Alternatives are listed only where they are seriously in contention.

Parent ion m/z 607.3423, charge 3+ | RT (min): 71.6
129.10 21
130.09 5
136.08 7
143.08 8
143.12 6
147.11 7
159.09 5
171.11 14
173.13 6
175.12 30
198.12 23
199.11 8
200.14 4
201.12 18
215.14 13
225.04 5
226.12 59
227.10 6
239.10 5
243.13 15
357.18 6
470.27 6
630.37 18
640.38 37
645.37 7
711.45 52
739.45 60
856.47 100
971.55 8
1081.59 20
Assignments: 175.12 is y1 +R | 630.37 is y5 | 856.47 is y7 +PE | 1081.59 is y9 +PQ | 470.27 is b4 | 640.38 is b6 +LG | 739.45 is b7 +V | 711.45 is a7 | 143.12 is int. LG-CO | 171.11 is int. LG | 198.12 is int. PQ-CO | 199.11 is int. PE-CO | 215.14 is int. EL-CO | 226.12 is int. PQ | 227.10 is int. PE | 243.13 is int. EL | 159.09 is imm W
Candidates:
1. RLAELGVPQPEWAVVR (confidence 90%)
Formula: C83H134N24O22
Bonds covered: 6 of 15
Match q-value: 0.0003
Order not shown by the fragments: R1-E4, L5-G6, P8-Q9, P10-E11, W12-V15

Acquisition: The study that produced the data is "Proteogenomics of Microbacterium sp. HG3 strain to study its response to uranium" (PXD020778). Taxon: Microbacterium sp. Protein digestion was performed with trypsin. Which instrument? Q Exactive HF.